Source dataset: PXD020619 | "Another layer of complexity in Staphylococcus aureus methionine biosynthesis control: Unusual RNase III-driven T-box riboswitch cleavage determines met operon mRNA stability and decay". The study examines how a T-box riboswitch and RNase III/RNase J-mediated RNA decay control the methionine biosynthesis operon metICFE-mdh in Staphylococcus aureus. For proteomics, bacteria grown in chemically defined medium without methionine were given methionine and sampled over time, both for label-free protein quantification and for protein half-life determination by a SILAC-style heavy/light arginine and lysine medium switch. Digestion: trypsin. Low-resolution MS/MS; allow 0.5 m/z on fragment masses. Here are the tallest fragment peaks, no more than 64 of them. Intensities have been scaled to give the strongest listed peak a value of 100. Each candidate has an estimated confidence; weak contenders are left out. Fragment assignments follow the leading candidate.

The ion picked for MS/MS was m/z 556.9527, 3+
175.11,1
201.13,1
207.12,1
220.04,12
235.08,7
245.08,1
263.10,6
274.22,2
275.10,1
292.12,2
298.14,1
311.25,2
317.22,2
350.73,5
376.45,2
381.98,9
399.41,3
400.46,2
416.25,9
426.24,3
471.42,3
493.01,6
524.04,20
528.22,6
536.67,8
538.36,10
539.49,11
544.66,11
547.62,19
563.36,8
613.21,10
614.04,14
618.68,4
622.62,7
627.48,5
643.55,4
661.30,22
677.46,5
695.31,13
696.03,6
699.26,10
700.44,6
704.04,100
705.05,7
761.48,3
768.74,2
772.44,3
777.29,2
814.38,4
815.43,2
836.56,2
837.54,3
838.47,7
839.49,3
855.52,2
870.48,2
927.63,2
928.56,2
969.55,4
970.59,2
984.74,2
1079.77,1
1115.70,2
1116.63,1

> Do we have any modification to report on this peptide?
The answer is yes: an acetaldehyde adduct on the N-terminus.

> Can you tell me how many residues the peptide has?
Residue count: 14.

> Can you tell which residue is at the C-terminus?
It is arginine (R).

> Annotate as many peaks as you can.
y3+ (317.22), y4+ (416.25), y5+ (563.36), y6++ (350.73), y7+ (814.38), y9++ (493.01), y11++ (622.62), y12++ (704.04), y13++ (772.44), b2+ (263.10), b3+ (426.24), b7+ (855.52), b8+ (969.55), b10++ (627.48), y11-NH3++ (614.04), b9-H2O++ (544.66), a2+ (235.08), y12-NH3++ or y12-H2O++ (695.31), y7+ M+1 (815.43), b8+ M+1 (970.59)

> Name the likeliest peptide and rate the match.
[Delta:H(2)C(2)]-VHYQMGLNHFVAAR (good, 85%)

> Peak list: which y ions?
y3, y4, y5, y6, y7, y9, y11, y12 and y13.

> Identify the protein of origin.
Putative aldehyde dehydrogenase (SAV2122, Q99SD6), residues 102 to 115.

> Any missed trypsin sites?
It has none.

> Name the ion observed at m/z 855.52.
The identity of the m/z 855.52 peak is b7+: the first 7 residues (VHYQMGL), charge 1+.